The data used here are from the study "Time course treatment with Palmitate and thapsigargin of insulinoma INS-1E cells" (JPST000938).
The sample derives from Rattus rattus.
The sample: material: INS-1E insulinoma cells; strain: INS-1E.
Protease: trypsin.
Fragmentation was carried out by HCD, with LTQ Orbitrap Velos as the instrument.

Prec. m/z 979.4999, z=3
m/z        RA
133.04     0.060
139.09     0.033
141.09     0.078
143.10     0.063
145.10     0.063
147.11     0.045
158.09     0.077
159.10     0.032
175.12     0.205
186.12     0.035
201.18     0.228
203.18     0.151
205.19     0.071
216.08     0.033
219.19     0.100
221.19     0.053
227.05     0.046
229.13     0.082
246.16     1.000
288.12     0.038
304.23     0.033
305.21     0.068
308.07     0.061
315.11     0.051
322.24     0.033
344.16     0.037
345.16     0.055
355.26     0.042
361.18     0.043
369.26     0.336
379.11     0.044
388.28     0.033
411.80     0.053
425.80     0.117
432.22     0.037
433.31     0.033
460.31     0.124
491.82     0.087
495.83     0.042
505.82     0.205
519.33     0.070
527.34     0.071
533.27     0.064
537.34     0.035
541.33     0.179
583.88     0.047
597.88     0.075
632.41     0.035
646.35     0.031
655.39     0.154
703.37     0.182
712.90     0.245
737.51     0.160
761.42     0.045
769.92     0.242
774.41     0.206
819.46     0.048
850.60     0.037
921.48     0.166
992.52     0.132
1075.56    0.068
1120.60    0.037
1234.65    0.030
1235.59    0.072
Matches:
1. [iTRAQ8plex]-K[iTRAQ8plex]IC[Carbamidomethyl]ALDDNVC[Carbamidomethyl]M[Oxidation]AFAGLTADAR [0.99]
Modifications: an iTRAQ 8-plex tag on the N-terminus, an iTRAQ 8-plex tag on K1, carbamidomethylation on C3, carbamidomethylation on C10 and oxidation on M11 | Formula: C110[13C]14H206N34[15N]2O39S3 | Precursor mass error: -1.2 ppm | Backbone bonds with an ion: 19 of 20 | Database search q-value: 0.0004 | Order not shown by the fragments: C10-M11
Annotated peaks:
133.04	C(cam) immonium
158.09	y1-NH3
175.12	y1
229.13	y2-NH3
246.16	y2
288.12	int(TAD)
305.21	intact tag
308.07	int(C[Carbamidomethyl]M[Oxidation])
344.16	y3-NH3
345.16	int(IC[Carbamidomethyl]A)
361.18	y3
369.26	b1 2+
379.11	int(C[Carbamidomethyl]M[Oxidation]A)
425.80	b2 2+
432.22	y4
505.82	b3 2+
533.27	y5
541.33	b4 2+
597.88	b5 2+
646.35	y6
655.39	b6 2+
703.37	y7
712.90	b7 2+
737.51	b1
761.42	b8-NH3 2+
769.92	b8 2+
774.41	y8
819.46	b9 2+
850.60	b2
921.48	y9
992.52	y10
1075.56	y11-CH4SO
1235.59	y12-CH4SO